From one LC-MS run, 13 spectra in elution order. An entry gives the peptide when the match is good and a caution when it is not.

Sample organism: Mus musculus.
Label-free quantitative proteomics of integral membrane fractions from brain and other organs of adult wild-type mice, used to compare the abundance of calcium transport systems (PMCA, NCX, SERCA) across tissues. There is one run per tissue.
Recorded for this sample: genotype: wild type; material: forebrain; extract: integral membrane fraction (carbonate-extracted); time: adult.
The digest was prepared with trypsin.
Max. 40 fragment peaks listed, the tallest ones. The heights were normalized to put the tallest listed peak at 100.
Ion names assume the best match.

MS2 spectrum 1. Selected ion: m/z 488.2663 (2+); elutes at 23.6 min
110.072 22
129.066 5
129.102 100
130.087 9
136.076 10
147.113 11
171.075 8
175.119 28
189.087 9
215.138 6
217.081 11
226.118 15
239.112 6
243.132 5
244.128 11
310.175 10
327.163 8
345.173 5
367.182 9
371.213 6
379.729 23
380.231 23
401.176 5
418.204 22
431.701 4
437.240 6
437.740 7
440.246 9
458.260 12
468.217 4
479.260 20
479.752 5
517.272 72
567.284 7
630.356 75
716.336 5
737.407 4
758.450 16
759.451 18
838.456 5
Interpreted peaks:
147.113	y1
310.175	y2
737.407	y6
838.456	y7
239.112	b2
468.217	b4
567.284	b5
129.102	y1-H2O
130.087	y1-NH3
479.260	prec-H2O 2+
479.752	prec-NH3 2+
110.072	H immonium
136.076	Y immonium
Putative peptide: HTTQVVYK, very likely, 90%
PTMs: none
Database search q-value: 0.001

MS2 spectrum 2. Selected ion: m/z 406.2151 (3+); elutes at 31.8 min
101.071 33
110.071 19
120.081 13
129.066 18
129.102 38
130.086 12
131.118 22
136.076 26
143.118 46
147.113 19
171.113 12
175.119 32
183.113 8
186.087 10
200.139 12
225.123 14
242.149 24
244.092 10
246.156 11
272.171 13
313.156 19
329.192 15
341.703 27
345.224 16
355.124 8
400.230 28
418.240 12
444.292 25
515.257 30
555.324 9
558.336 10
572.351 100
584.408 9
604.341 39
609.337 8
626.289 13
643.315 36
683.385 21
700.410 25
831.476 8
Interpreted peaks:
175.119	y1
418.240	y3
604.341	y5
831.476	y7
129.066	b2
400.230	y3-H2O
101.071	a2
Putative peptide: AGQENISVS[Formyl]KR, toss-up, 50%; alternatively AGQENISVSK[Formyl]R, long shot, 35%
The doubt is over which residue is modified.

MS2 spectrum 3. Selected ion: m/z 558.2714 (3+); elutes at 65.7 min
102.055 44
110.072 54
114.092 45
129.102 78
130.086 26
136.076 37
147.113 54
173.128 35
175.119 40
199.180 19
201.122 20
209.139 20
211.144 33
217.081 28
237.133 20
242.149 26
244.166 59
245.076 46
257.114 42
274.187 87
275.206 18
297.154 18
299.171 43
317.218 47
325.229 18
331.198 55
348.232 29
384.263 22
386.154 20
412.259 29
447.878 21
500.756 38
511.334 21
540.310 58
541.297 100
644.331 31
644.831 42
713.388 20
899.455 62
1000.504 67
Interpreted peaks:
147.113	y1
275.206	y2
511.334	y4
713.388	y6
899.455	y8
1000.504	y9
500.756	y9 2+
644.331	y12 2+
257.114	b2
386.154	b3
129.102	y1-H2O
130.086	y1-NH3
114.092	a1
102.055	E immonium
110.072	H immonium
644.831	y12 2+ isotope
Putative peptide: [Formyl]-IDESSLTGESDHVKK, very likely, 85%
PTMs: formylation on the N-terminus
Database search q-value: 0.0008

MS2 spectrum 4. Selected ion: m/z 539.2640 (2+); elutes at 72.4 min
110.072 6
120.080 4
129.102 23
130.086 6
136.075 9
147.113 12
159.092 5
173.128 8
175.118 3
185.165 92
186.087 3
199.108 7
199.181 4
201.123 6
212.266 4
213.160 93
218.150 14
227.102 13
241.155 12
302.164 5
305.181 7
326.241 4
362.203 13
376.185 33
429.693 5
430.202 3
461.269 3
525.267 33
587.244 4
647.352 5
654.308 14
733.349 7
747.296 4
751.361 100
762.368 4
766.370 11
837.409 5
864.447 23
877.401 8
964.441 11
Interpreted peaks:
147.113	y1
218.150	y2
461.269	y4
647.352	y5
762.368	y6
877.401	y7
964.441	y8
201.123	b2
129.102	y1-H2O
130.086	y1-NH3
430.202	y7-H2O 2+
173.128	a2
159.092	W immonium
Putative peptide: LSDDWKDAK, very likely, 90%
PTMs: none
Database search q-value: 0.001

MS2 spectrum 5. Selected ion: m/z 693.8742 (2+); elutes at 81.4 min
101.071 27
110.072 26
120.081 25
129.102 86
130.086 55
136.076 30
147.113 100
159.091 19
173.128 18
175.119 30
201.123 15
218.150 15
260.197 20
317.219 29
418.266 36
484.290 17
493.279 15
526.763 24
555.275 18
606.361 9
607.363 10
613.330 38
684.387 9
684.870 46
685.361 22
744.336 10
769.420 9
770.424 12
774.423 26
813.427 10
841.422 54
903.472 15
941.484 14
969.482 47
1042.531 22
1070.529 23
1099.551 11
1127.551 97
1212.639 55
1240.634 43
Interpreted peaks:
147.113	y1
260.197	y2
317.219	y3
418.266	y4
774.423	y7
484.290	b4
613.330	b5
841.422	b7
969.482	b8
1070.529	b9
1127.551	b10
1240.634	b11
129.102	y1-H2O
130.086	y1-NH3
1042.531	y9-NH3
526.763	b9-H2O 2+
555.275	b10-H2O 2+
201.123	a2
813.427	a7
941.484	a8
1099.551	a10
1212.639	a11
684.870	prec-H2O 2+
685.361	prec-NH3 2+
101.071	Q immonium
Putative peptide: [Formyl]-ISVREPMQTGIK, likely, 80%

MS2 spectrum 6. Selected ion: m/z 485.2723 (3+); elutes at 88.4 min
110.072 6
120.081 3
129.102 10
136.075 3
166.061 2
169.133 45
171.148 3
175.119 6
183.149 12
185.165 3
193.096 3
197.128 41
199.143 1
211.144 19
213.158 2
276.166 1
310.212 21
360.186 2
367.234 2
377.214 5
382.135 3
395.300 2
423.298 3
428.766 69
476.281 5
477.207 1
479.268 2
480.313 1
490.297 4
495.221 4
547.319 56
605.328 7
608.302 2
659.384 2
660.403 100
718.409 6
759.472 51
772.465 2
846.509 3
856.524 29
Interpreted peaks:
175.119	y1
476.281	y4
605.328	y5
718.409	y6
846.509	y7
166.061	b1
382.135	b3
495.221	b4
608.302	b5
477.207	b4-H2O
360.186	b6-NH3 2+
479.268	prec-H2O 3+
110.072	H immonium
Putative peptide: [Formyl]-HSEIIKLETSIR, long shot, 25%; alternatively HS[Formyl]EIIKLETSIR, long shot, 10%
The doubt is over which residue is modified.

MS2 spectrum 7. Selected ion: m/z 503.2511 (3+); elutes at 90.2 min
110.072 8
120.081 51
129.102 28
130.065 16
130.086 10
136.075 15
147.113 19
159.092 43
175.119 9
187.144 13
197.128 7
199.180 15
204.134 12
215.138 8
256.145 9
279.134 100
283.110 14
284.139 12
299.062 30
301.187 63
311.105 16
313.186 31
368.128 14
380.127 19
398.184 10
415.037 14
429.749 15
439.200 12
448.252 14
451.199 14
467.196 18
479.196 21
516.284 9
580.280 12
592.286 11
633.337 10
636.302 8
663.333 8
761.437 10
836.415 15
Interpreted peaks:
147.113	y1
204.134	y2
301.187	y3
448.252	y4
633.337	y6
380.127	b3
479.196	b4
592.286	b5
129.102	y1-H2O
130.086	y1-NH3
451.199	a4
398.184	internal PWN
120.081	F immonium
136.075	Y immonium
159.092	W immonium
Putative peptide: [Formyl]-MYGVLPWNAFPGK, very likely, 85%
PTMs: formylation on the N-terminus
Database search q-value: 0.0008

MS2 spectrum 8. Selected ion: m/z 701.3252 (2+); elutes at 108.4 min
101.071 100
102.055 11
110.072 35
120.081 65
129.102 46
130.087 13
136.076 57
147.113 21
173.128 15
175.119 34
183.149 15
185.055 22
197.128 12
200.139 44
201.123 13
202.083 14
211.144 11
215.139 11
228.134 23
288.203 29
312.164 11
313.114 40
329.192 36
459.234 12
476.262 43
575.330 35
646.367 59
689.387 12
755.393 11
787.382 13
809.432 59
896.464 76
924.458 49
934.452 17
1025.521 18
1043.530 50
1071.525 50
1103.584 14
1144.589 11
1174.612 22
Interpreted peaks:
175.119	y1
329.192	y3
476.262	y4
575.330	y5
646.367	y6
809.432	y7
924.458	y8
1071.525	y9
312.164	y3-NH3
459.234	y4-NH3
185.055	b2-H2O
313.114	b3-H2O
101.071	Q immonium
120.081	F immonium
136.076	Y immonium
Putative peptide: DSQFS[Formyl]YAVFGPR, likely, 80%

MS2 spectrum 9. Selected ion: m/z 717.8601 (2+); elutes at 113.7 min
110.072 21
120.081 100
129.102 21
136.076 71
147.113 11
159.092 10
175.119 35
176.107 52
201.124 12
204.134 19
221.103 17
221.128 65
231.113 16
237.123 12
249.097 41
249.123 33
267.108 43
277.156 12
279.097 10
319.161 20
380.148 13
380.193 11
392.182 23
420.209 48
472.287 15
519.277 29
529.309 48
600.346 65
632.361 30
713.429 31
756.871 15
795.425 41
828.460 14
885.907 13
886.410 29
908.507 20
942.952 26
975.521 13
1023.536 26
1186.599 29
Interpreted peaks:
147.113	y1
204.134	y2
319.161	y3
420.209	y4
519.277	y5
632.361	y6
795.425	y7
908.507	y8
1023.536	y9
1186.599	y10
249.123	b2
129.102	y1-H2O
231.113	b2-H2O
221.128	a2
201.124	internal VT
277.156	internal LY
279.097	internal YD
380.148	internal TYD
392.182	internal YDL
120.081	F immonium
136.076	Y immonium
Putative peptide: FTYDLYLVTN[Deamidated]GK, near certain, 99%
PTMs: deamidation on N10
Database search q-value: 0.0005

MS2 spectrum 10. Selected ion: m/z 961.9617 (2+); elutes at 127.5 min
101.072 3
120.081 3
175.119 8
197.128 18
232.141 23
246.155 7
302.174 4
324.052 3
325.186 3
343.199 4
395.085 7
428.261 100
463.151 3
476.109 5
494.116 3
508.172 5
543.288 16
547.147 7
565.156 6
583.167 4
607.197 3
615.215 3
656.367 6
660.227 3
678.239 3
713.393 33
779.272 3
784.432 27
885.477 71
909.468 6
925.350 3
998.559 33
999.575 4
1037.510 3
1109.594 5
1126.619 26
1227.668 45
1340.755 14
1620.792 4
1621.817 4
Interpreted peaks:
175.119	y1
232.141	y2
428.261	y4
543.288	y5
656.367	y6
713.393	y7
784.432	y8
885.477	y9
998.559	y10
1126.619	y11
1227.668	y12
1340.755	y13
395.085	b4
583.167	b6
925.350	b9
1109.594	y11-NH3
565.156	b6-H2O
678.239	b7-H2O
197.128	internal PV
324.052	internal C[Trioxidation]GD
325.186	internal LTQ-H2O
343.199	internal LTQ
101.072	Q immonium
Putative peptide: AC[Trioxidation]GDSTLTQITAGLDPVGR, very likely, 85%
PTMs: trioxidation on C2
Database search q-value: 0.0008

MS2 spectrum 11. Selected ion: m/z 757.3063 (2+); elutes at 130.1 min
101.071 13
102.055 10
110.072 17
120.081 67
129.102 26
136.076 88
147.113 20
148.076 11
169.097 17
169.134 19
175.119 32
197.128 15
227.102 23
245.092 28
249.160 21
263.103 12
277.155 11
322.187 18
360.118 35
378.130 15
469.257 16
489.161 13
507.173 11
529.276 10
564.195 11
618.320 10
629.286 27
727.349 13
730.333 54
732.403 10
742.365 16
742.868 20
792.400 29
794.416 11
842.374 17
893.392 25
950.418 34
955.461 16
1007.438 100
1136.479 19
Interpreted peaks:
175.119	y1
322.187	y2
469.257	y3
629.286	y4
730.333	y5
893.392	y6
950.418	y7
1007.438	y8
1136.479	y9
263.103	b2
378.130	b3
507.173	b4
564.195	b5
245.092	b2-H2O
360.118	b3-H2O
489.161	b4-H2O
148.076	a1
102.055	E immonium
120.081	F immonium
136.076	Y immonium
Putative peptide: [Formyl]-FSDEGGYTC[Carbamidomethyl]FFR, toss-up, 60%; alternatively FS[Formyl]DEGGYTC[Carbamidomethyl]FFR, long shot, 25%
The doubt is over which residue is modified.

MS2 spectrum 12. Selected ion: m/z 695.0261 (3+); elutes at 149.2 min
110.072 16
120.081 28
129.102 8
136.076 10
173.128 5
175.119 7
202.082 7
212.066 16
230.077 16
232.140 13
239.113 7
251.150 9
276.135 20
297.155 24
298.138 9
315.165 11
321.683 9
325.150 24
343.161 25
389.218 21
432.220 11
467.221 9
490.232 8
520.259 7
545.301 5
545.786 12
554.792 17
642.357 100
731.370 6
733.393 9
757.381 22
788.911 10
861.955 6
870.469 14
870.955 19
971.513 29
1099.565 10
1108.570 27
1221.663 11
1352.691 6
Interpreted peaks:
175.119	y1
232.140	y2
432.220	y4
545.301	y5
642.357	y6
321.683	y6 2+
757.381	y7
870.469	y8
971.513	y9
1108.570	y10
554.792	y10 2+
1221.663	y11
1352.691	y12
733.393	y13 2+
870.955	y15 2+
230.077	b2
343.161	b3
490.232	b4
731.370	b6
861.955	b15 2+
545.786	y10-H2O 2+
788.911	y14-NH3 2+
212.066	b2-H2O
325.150	b3-H2O
202.082	a2
315.165	a3
239.113	internal HT
251.150	internal IH
276.135	internal FQ
389.218	internal IFQ
467.221	internal HTLD
520.259	internal FQLM
110.072	H immonium
120.081	F immonium
Putative peptide: [Formyl]-NSIFQLMIHTLDPLAEGR, very likely, 85%
PTMs: formylation on the N-terminus
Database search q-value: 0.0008

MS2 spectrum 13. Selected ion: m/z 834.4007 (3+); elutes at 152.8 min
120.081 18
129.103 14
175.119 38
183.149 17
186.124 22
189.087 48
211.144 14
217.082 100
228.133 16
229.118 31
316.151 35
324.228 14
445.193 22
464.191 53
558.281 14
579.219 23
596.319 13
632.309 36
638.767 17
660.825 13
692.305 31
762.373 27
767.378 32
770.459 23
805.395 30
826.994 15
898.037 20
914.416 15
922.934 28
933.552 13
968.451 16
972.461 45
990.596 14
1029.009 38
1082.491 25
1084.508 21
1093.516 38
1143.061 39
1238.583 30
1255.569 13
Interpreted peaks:
175.119	y1
464.191	y3
579.219	y4
692.305	y5
805.395	y6
968.451	y7
1082.491	y8
1238.583	y10
922.934	y15 2+
972.461	y16 2+
1029.009	y17 2+
1093.516	y18 2+
1143.061	y19 2+
762.373	y19 3+
217.082	b2
316.151	b3
445.193	b4
558.281	b5
914.416	y15-NH3 2+
1084.508	y18-H2O 2+
189.087	a2
228.133	internal VQ
229.118	internal EV
Putative peptide: SEVELVQLVIDGVNYLIDC[Carbamidomethyl]ER, carrying a calcium ion in place of two protons (+37.947 Da) at an undetermined site, very likely, 90%